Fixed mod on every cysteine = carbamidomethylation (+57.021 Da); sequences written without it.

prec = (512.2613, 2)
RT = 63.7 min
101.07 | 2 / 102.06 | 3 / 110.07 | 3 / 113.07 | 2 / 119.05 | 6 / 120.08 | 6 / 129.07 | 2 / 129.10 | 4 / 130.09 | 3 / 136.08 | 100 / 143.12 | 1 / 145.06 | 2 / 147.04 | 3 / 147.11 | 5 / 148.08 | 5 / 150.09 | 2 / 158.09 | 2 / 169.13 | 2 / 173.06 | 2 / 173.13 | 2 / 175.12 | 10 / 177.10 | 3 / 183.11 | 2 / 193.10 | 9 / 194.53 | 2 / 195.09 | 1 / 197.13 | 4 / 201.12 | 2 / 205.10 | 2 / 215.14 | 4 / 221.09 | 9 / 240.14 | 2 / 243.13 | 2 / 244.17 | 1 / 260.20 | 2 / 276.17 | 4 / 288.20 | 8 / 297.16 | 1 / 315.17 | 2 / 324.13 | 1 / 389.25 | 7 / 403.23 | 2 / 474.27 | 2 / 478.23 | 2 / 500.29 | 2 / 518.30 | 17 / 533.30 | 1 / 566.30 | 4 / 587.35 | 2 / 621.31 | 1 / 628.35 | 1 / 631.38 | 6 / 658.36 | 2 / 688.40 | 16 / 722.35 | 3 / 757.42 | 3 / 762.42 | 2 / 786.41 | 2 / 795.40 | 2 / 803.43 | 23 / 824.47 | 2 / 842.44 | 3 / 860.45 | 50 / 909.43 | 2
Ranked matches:
- YGDGIQ[Deamidated]LTR [99%]
Formula: C44H70N12O16 | Monoisotopic mass: 1022.5033 Da | Mass error: +4.7 ppm | Bonds covered: 8 of 8 | Protein match: Desmoplakin (DSP, P15924) | Taxon: Homo sapiens | Measured neutral mass: 1022.508 Da | Order taken from the database: none
Labelled peaks:
* 136.08 = immonium Y
* 145.06 = internal-GD-CO
* 158.09 = y1-NH3+
* 173.06 = internal-GD
* 175.12 = y1+
* 193.10 = a2+
* 197.13 = internal-LT-H2O
* 215.14 = internal-LT
* 221.09 = b2+
* 243.13 = internal-IQ[Deamidated]
* 276.17 = y2+
* 389.25 = y3+
* 500.29 = y4-H2O+
* 518.30 = y4+
* 631.38 = y5+
* 688.40 = y6+
* 786.41 = y7-NH3+
* 803.43 = y7+
* 842.44 = y8-H2O+
* 860.45 = y8+

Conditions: The specimen is from Homo sapiens. Recorded for this sample: material: saliva; clinical group: healthy; fraction: 1. Protein digestion was performed with trypsin. Fragmentation type: HCD.